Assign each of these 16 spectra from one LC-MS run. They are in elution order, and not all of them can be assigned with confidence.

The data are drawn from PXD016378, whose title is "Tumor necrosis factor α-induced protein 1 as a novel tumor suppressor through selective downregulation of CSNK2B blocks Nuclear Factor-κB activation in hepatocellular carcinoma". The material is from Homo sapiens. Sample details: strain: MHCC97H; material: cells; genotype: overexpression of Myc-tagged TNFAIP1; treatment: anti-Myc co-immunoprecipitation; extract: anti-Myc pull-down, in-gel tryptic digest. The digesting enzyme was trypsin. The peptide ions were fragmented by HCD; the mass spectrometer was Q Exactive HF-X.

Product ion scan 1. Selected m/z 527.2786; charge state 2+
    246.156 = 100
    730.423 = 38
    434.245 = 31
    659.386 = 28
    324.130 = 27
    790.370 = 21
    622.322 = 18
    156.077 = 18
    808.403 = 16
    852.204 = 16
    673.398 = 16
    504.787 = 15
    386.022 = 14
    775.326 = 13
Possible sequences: {"GEHALKD(+57.02)AR": "50%", "GEHALK(+57.02)DAR": "20%", "anything else": "30%"}
Explained peaks (best match): 246.16 y2; 324.13 b3; 434.25 y7++; 659.39 y5; 730.42 y6; 808.40 b7

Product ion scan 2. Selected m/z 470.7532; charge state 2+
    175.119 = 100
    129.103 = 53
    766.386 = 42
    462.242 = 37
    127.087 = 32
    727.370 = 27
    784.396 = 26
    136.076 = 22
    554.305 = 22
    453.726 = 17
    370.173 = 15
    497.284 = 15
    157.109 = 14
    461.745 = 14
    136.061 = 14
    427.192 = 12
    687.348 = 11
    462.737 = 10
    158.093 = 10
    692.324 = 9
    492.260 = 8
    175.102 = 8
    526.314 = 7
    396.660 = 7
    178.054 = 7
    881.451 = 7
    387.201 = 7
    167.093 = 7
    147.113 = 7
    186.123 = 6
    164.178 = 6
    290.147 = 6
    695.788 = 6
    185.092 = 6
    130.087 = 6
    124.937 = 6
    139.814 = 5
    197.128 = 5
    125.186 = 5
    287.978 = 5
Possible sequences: unidentified

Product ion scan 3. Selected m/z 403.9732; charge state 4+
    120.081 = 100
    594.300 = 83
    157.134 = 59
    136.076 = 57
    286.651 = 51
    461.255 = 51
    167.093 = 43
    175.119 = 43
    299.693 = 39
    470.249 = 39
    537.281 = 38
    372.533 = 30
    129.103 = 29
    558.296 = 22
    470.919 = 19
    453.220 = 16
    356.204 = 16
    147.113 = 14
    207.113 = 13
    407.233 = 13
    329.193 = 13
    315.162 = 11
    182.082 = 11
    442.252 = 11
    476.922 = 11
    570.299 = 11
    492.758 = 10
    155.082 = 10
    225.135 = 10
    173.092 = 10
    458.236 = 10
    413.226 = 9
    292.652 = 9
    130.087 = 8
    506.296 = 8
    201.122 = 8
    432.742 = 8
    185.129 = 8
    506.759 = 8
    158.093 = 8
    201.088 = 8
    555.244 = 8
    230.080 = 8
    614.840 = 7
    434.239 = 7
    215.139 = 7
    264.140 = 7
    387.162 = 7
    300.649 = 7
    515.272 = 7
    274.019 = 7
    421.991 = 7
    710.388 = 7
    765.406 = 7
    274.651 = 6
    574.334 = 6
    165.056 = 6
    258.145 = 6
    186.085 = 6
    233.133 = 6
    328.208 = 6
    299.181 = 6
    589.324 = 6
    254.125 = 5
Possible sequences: {"AIEALH(+57.02)GHELRPGR": "70%", "anything else": "30%"}
Explained peaks: 157.13 a2; 158.09 y1-NH3; 175.12 y1; 185.13 b2; 299.69 y5++; 329.19 y3; 372.53 y9+++; 432.74 y7++; 461.26 y8++; 476.92 y12+++; 558.30 y9++; 614.84 y10++

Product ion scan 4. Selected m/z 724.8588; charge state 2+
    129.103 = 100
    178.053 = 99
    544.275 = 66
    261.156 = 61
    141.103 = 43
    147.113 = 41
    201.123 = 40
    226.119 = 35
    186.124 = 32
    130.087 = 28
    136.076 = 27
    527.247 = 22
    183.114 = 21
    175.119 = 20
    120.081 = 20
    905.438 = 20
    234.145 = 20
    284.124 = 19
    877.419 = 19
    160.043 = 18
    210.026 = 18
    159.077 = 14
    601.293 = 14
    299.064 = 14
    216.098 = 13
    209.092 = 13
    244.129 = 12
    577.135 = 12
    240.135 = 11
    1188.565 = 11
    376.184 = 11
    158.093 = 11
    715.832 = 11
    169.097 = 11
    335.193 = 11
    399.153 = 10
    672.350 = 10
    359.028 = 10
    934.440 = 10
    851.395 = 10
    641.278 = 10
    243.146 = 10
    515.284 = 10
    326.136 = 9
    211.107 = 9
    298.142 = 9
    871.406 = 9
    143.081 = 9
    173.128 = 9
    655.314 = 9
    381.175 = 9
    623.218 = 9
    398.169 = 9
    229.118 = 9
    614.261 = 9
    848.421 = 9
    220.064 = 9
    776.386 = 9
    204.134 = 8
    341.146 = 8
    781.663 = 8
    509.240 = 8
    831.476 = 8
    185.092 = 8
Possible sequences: {"KGTVEGFE(+57.02)PADNK": "30%", "KGTVE(+57.02)GFEPADNK": "20%", "K(+57.02)GTVEGFEPADNK": "15%", "anything else": "35%"}
Explained peaks (best match): 120.08 immonium F; 129.10 y1-H2O; 130.09 y1-NH3; 147.11 y1; 169.10 b2-NH3; 186.12 b2; 243.15 y2-H2O; 244.13 y2-NH3; 261.16 y2; 284.12 int PAD; 376.18 y3; 398.17 int PADN; 515.28 b5; 527.25 y5-NH3; 544.28 y5; 905.44 b8; 1188.57 b11

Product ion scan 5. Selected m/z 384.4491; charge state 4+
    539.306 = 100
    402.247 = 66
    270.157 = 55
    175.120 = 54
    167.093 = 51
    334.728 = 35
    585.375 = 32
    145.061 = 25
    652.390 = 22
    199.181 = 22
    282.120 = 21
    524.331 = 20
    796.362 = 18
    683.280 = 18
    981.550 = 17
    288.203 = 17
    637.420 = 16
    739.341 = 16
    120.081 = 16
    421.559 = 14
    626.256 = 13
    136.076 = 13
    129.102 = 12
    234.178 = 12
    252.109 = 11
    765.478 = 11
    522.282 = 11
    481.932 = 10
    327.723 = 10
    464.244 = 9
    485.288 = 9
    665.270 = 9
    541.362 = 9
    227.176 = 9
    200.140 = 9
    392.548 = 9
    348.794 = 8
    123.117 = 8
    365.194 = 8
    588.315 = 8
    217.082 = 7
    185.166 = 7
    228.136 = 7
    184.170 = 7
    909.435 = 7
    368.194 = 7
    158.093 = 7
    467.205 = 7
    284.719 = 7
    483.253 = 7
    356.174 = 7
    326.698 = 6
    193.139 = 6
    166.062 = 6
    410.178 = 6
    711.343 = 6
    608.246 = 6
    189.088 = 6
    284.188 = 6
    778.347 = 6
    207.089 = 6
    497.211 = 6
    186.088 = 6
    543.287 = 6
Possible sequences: {"SGGASH(+57.02)SELIHNLR": "60%", "(+57.02)-SGGASHSELIHNLR": "5%", "anything else": "35%"}
Explained peaks (best match): 145.06 b2; 158.09 y1-NH3; 175.12 y1; 186.09 int GGA; 189.09 int SE-CO; 199.18 int LI-CO; 200.14 int NL-CO; 217.08 int SE; 227.18 int LI; 228.14 int NL; 252.11 int HN; 270.16 y4++; 282.12 int SH(+57.02); 288.20 y2; 326.70 y5++; 365.19 int IHN; 392.55 y9+++; 402.25 y3; 410.18 int GASH(+57.02); 421.56 y10+++; 464.24 y12+++; 483.25 y13+++; 522.28 y4-NH3; 539.31 y4; 588.32 y9++; 652.39 y5; 765.48 y6; 981.55 y8

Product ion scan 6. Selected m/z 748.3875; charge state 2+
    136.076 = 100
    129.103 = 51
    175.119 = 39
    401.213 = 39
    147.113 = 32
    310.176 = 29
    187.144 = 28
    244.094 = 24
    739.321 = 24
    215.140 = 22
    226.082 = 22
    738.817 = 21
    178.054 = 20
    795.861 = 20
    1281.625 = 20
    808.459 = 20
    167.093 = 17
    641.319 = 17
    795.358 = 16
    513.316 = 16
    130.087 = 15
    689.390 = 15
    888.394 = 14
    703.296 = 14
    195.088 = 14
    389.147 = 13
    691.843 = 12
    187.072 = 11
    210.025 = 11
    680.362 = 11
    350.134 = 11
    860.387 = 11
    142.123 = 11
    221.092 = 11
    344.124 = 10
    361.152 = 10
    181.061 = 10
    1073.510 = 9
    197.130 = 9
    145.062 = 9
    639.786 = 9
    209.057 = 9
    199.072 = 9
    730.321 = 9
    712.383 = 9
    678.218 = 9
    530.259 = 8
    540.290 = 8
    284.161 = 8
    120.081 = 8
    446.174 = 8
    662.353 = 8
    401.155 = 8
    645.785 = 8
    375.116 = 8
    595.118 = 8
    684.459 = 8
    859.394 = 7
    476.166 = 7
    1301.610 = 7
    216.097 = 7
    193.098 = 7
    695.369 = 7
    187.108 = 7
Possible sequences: {"LTSDD(+57.02)VKEQIYK": "65%", "LTSD(+57.02)DVKEQIYK": "10%", "anything else": "25%"}
Explained peaks (best match): 129.10 y1-H2O; 130.09 y1-NH3; 136.08 immonium Y; 147.11 y1; 187.14 a2; 197.13 b2-H2O; 215.14 b2; 284.16 b3-H2O; 310.18 y2; 375.12 int SDD(+57.02); 476.17 int TSDD(+57.02); 540.29 y8++; 641.32 y10++; 662.35 y5-H2O; 680.36 y5; 691.84 y11++; 808.46 y6; 1073.51 b9; 1281.63 y10

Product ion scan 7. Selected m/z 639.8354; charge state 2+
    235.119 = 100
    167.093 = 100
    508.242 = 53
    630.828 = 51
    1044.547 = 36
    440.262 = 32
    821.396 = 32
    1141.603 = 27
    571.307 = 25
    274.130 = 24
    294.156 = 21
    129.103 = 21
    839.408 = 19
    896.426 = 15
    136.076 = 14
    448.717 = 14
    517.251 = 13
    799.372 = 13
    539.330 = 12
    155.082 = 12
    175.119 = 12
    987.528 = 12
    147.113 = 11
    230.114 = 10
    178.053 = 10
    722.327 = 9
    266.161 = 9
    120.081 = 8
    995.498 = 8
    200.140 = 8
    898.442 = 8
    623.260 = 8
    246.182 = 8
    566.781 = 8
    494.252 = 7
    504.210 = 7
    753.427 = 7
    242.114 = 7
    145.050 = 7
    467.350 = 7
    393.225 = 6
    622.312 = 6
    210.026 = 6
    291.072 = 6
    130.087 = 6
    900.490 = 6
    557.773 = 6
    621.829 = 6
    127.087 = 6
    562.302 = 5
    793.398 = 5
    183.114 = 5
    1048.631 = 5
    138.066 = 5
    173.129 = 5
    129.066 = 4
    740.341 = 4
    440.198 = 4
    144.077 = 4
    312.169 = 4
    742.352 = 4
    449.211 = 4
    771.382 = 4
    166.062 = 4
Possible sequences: {"HPGSFDVVH(+57.02)VK": "75%", "anything else": "25%"}
Explained peaks: 120.08 immonium F; 127.09 int PG-CO; 129.10 y1-H2O; 130.09 y1-NH3; 147.11 y1; 155.08 int PG; 235.12 b2; 242.11 int PGS; 246.18 y2; 266.16 int VH(+57.02)-CO; 274.13 b3-H2O; 294.16 int VH(+57.02); 393.23 int VVH(+57.02); 440.26 y3; 504.21 int PGSFD; 508.24 b9-H2O++; 517.25 b9++; 539.33 y4; 557.77 b10-H2O++; 562.30 y10-H2O++; 566.78 b10++; 571.31 y10++; 623.26 b6-H2O; 630.83 parent-H2O++; 722.33 b7-H2O; 740.34 b7; 753.43 y6; 821.40 b8-H2O; 839.41 b8; 900.49 y7; 987.53 y8; 1044.55 y9; 1141.60 y10

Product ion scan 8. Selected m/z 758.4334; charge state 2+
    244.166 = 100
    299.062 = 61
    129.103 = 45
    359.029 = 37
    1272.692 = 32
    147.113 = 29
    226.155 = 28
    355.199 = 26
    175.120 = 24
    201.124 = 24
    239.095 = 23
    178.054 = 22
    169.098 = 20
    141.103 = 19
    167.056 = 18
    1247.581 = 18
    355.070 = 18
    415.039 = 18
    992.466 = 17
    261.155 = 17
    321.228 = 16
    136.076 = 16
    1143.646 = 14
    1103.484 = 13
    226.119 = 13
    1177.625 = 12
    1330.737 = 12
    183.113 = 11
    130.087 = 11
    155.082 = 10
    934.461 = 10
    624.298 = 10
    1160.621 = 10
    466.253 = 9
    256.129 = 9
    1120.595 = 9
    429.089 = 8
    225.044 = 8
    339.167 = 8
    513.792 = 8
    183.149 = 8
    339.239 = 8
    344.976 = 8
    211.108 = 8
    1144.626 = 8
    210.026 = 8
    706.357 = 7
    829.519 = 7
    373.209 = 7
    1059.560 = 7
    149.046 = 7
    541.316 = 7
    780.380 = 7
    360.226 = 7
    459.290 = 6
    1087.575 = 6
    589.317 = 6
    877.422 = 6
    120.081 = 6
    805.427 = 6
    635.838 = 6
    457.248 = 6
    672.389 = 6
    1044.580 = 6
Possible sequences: {"KPLPDH(+57.02)VSIVEPK": "50%", "KPLPD(+57.02)HVSIVEPK": "25%", "anything else": "25%"}
Explained peaks (best match): 129.10 y1-H2O; 130.09 y1-NH3; 147.11 y1; 226.16 b2; 244.17 y2; 321.23 b3-H2O; 339.24 b3; 355.20 y3-H2O; 373.21 y3; 457.25 b8-H2O++; 466.25 b8++; 513.79 b9-H2O++; 589.32 y10++; 672.39 y6; 706.36 int PDH(+57.02)VSI; 1044.58 b9; 1143.65 b10; 1177.63 y10; 1272.69 b11

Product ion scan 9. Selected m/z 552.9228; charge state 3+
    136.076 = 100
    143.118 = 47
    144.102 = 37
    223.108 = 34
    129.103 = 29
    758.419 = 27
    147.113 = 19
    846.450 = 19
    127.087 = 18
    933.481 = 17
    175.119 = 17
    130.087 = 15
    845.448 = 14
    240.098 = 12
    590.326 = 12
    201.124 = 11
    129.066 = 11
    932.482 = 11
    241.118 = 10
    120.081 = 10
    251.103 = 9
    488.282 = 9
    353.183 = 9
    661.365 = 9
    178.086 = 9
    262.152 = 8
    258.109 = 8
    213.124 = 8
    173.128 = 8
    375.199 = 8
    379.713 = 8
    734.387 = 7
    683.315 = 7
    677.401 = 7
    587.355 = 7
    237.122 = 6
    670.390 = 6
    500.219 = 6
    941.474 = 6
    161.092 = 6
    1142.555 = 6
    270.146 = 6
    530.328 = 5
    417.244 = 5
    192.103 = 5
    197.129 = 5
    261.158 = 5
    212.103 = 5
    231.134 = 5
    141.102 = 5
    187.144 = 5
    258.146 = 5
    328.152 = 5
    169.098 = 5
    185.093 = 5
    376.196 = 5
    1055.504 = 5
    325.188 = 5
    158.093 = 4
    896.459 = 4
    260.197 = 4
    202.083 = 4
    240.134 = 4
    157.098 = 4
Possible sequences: {"YSYTSNSDDHLLKN": "65%", "anything else": "35%"}
Explained peaks: 136.08 immonium Y; 223.11 a2; 251.10 b2; 261.16 y2; 941.47 y8; 1055.50 y9; 1142.56 y10

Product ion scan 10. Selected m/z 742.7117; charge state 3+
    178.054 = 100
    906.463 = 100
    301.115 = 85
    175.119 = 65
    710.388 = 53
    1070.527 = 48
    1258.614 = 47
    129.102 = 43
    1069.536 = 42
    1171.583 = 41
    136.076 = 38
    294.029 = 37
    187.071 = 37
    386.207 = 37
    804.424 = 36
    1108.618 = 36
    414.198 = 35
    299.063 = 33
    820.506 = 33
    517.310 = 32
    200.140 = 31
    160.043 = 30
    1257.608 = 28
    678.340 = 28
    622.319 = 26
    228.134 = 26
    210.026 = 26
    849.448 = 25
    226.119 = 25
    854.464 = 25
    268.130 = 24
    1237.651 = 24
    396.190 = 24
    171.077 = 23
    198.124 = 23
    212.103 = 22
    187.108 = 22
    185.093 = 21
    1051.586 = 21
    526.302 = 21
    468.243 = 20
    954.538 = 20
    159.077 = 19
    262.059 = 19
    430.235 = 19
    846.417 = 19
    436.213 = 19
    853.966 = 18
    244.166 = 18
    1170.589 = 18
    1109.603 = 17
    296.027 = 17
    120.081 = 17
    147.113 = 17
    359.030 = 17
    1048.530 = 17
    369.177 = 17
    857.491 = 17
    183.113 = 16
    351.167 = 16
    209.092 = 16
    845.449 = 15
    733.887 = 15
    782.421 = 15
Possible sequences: {"VLAGGSC(+57.02)RAPSTYGGGLSVSSSR": "90%"}
Calculated monoisotopic mass: 2225.0859 Da; Error: +12.3 ppm; Intensity explained: 21%; Termini: one end was not made by the enzyme
Explained peaks: 136.08 immonium Y; 175.12 y1; 228.13 int GGL; 436.21 y4; 622.32 y6; 846.42 b18++; 849.45 y9; 906.46 y10; 1069.54 y11; 1170.59 y12; 1257.61 y13

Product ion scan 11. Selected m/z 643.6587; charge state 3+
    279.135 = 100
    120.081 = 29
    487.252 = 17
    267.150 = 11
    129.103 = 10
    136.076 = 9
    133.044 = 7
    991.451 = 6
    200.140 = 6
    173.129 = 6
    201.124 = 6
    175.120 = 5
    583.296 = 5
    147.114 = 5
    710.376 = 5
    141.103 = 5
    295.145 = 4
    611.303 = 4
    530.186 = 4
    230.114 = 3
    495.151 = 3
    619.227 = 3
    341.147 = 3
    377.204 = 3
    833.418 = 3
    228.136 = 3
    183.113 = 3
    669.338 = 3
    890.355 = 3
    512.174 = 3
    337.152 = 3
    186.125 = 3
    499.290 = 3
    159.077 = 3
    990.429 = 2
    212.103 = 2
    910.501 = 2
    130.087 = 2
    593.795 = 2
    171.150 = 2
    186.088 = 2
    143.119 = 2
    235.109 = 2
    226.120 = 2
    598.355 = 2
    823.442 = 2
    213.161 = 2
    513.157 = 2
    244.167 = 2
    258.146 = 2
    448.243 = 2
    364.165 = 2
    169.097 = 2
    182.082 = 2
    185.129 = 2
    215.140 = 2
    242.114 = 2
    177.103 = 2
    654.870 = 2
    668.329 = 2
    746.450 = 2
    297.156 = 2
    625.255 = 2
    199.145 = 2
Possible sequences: {"(+57.02)-KIAEVC(+57.02)C(+57.02)TSIVYATEK": "25%", "K(+57.02)IAEVC(+57.02)C(+57.02)TSIVYATEK": "10%", "anything else": "65%"}
Explained peaks (best match): 129.10 y1-H2O; 130.09 y1-NH3; 133.04 immonium C(cam); 136.08 immonium Y; 141.10 b2-H2O++; 147.11 y1; 186.13 b1; 258.15 y2-H2O; 377.20 y3; 448.24 y4; 499.29 b4; 598.36 b5; 611.30 y5; 710.38 y6; 910.50 y8

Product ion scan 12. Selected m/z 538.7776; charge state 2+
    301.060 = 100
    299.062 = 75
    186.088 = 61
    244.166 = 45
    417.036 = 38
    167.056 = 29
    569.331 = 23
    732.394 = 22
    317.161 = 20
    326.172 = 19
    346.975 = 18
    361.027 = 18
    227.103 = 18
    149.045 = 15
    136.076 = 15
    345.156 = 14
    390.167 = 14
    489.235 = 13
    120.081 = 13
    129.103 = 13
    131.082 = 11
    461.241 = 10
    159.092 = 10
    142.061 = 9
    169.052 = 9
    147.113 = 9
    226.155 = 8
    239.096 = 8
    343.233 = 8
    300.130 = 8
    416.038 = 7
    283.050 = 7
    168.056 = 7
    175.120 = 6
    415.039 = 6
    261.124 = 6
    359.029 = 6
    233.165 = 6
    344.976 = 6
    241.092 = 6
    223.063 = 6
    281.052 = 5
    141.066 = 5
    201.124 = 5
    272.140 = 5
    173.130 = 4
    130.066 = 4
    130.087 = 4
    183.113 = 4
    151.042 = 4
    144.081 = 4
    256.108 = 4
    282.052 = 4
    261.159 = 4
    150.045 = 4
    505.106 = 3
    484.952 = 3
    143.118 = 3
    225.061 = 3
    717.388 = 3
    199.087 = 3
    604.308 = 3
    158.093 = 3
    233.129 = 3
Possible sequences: {"(+57.02)-TWYPEVPK": "70%", "anything else": "30%"}
Explained peaks: 129.10 y1-H2O; 130.09 y1-NH3; 131.08 a1; 136.08 immonium Y; 147.11 y1; 159.09 immonium W; 226.16 y2-H2O; 244.17 y2; 317.16 a2; 326.17 int PEV; 343.23 y3; 345.16 b2; 390.17 int YPE; 489.24 int YPEV; 569.33 y5; 732.39 y6

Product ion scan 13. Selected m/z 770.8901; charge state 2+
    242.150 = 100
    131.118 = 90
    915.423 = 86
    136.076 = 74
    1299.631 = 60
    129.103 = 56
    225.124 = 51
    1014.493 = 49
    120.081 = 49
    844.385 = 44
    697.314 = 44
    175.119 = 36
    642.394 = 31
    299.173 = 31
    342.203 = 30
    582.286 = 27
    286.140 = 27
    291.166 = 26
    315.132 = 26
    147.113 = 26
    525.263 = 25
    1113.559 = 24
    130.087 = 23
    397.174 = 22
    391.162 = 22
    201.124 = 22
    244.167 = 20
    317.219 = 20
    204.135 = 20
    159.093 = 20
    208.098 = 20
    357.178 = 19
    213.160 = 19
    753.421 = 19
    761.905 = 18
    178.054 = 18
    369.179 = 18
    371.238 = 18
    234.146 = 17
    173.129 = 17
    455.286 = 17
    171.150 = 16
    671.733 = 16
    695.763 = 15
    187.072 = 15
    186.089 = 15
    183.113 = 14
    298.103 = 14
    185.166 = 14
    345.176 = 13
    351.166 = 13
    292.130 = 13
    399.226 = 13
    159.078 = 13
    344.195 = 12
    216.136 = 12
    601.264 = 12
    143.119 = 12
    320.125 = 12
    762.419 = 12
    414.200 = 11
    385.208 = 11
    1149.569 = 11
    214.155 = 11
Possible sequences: {"LQGEVVAFD(+57.02)YQSK": "70%", "anything else": "30%"}
Explained peaks: 120.08 immonium F; 129.10 y1-H2O; 130.09 y1-NH3; 136.08 immonium Y; 147.11 y1; 159.08 int GE-CO; 186.09 int QG; 187.07 int GE; 214.16 a2; 216.14 y2-H2O; 225.12 b2-NH3; 234.15 y2; 242.15 b2; 286.14 int GEV; 292.13 int YQ; 299.17 b3; 315.13 int QGE; 320.13 int FD(+57.02); 344.20 y3-H2O; 345.18 y3-NH3; 385.21 int GEVV; 391.16 int AFD(+57.02); 399.23 int EVVA; 414.20 int QGEV; 525.26 y4; 697.31 y5; 844.39 y6; 915.42 y7; 1014.49 y8; 1113.56 y9; 1299.63 y11

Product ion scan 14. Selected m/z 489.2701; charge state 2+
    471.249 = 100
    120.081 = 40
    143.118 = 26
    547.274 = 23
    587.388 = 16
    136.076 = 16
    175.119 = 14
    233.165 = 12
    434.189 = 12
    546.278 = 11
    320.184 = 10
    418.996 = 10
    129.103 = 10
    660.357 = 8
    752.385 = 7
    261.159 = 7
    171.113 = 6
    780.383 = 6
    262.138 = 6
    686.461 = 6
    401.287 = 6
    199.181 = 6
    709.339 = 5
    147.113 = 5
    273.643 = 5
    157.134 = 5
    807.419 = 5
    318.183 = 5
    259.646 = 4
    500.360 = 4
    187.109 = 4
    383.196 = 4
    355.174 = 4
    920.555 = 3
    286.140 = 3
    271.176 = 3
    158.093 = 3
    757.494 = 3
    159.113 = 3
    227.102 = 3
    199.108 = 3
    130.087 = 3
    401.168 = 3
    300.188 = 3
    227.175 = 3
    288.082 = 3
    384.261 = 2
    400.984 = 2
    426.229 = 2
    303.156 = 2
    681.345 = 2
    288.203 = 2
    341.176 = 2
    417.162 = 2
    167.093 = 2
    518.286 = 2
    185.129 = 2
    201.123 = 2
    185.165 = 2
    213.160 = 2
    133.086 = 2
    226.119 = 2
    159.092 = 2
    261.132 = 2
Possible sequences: {"GLFIID(+57.02)DK": "70%", "anything else": "30%"}
Explained peaks: 120.08 immonium F; 129.10 y1-H2O; 130.09 y1-NH3; 143.12 a2; 147.11 y1; 171.11 b2; 262.14 y2; 318.18 b3; 401.17 int ID(+57.02)D; 417.16 y3-NH3; 434.19 y3; 547.27 y4; 660.36 y5; 807.42 y6

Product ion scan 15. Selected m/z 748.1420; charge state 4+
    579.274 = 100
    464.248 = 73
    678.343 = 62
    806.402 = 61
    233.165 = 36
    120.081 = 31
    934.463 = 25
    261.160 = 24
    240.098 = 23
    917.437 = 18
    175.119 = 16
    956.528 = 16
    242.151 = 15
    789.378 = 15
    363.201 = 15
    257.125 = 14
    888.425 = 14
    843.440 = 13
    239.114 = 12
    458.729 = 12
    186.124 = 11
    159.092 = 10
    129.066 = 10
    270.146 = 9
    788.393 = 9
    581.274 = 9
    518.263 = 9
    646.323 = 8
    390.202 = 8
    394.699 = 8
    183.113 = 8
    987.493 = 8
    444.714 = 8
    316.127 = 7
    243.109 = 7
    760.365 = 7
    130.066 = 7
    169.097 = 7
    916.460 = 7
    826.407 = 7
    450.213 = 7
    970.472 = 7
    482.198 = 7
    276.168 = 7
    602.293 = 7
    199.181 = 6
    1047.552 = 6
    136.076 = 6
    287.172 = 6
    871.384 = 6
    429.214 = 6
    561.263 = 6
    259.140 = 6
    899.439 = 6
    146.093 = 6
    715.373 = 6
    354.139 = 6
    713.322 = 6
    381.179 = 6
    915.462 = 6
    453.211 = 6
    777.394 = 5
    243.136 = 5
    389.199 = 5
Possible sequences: unknown

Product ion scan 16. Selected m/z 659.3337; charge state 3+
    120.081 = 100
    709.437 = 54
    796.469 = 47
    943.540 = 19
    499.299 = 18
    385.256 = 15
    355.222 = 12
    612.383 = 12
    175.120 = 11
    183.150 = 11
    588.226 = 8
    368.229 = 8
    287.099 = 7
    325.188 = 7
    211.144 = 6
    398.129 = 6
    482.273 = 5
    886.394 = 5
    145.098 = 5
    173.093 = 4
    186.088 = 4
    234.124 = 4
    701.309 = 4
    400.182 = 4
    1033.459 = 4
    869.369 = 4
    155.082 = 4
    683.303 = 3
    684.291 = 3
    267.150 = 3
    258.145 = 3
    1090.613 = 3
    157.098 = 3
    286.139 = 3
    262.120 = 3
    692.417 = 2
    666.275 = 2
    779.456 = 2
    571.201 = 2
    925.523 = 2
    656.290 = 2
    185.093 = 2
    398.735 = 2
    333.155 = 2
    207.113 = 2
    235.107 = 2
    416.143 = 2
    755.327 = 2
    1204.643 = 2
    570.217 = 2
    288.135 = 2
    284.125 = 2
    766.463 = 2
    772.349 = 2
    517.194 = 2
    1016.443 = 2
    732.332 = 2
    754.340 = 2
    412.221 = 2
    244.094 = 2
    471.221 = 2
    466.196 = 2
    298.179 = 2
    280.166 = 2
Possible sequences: {"ATEND(+57.02)IANFFSPLNPIR": "70%", "anything else": "30%"}
Explained peaks: 120.08 immonium F; 145.10 a2; 155.08 b2-H2O; 157.10 int SP-CO; 173.09 b2; 175.12 y1; 183.15 int PL-CO; 185.09 int SP; 186.09 int AN; 207.11 int FS-CO; 211.14 int PL; 234.12 int NF-CO; 235.11 int FS; 244.09 int EN; 258.15 int D(+57.02)I-CO; 262.12 int NF; 284.13 b3-H2O; 286.14 int D(+57.02)I; 287.10 int ND(+57.02); 298.18 y5-NH3++; 325.19 int PLN; 333.16 int ANF; 355.22 y6++; 368.23 y3-NH3; 385.26 y3; 398.13 int END(+57.02)-H2O; 398.74 y7++; 400.18 int ND(+57.02)I; 412.22 int SPLN; 416.14 int END(+57.02); 471.22 int ND(+57.02)IA; 482.27 y4-NH3; 499.30 y4; 570.22 b5-H2O; 571.20 b5-NH3; 588.23 b5; 612.38 y5; 683.30 b6-H2O; 684.29 b6-NH3; 692.42 y6-NH3; 701.31 b6; 709.44 y6; 754.34 b7-H2O; 755.33 b7-NH3; 772.35 b7; 796.47 y7; 869.37 b8-NH3; 886.39 b8; 925.52 y8-H2O; 943.54 y8; 1016.44 b9-NH3; 1033.46 b9; 1090.61 y9; 1204.64 y10